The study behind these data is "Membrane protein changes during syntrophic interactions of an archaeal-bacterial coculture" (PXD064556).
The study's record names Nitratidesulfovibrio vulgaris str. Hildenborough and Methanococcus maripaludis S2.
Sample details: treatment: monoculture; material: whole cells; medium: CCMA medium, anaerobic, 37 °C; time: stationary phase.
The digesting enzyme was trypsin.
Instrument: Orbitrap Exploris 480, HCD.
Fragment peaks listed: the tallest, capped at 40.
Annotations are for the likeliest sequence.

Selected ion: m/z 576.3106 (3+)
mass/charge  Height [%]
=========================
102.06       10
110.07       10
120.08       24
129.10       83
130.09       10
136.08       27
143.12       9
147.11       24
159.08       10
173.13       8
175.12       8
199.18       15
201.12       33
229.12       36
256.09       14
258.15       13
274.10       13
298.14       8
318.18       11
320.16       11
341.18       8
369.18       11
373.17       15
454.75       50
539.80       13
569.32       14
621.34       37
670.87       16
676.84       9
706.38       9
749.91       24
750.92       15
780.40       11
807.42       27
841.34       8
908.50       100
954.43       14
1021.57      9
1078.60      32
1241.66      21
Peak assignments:
- y1 +K, 147.11
- y4 +HRE, 569.32
- y7 +PEL, 908.50
- y7^2, 454.75
- y8 +L, 1021.57
- y9 +G, 1078.60
- y9^2, 539.80
- y10 +Y, 1241.66
- y10^2, 621.34
- y11^2 +V, 670.87
- y12^2 +A, 706.38
- y13^2 +S, 749.91
- y14^2 +D, 807.42
- b2 +ID, 229.12
- y1-H2O, 129.10
- y1-NH3, 130.09
- y2-H2O, 258.15
- b3-H2O, 298.14
- b4-H2O, 369.18
- a2, 201.12
- SA internal, 159.08
- DSA-H2O internal, 256.09
- DSA internal, 274.10
- VYG internal, 320.16
- DSAV internal, 373.17
- E immonium, 102.06
- H immonium, 110.07
- Y immonium, 136.08
Candidate: IDSAVYGLPELHREK
Assignment confidence: 0.99
Other contenders: none found
Calculated monoisotopic mass: 1725.9050 Da; Intensity explained: 83%; Stretches of unproven order: P9-L11, H12-E14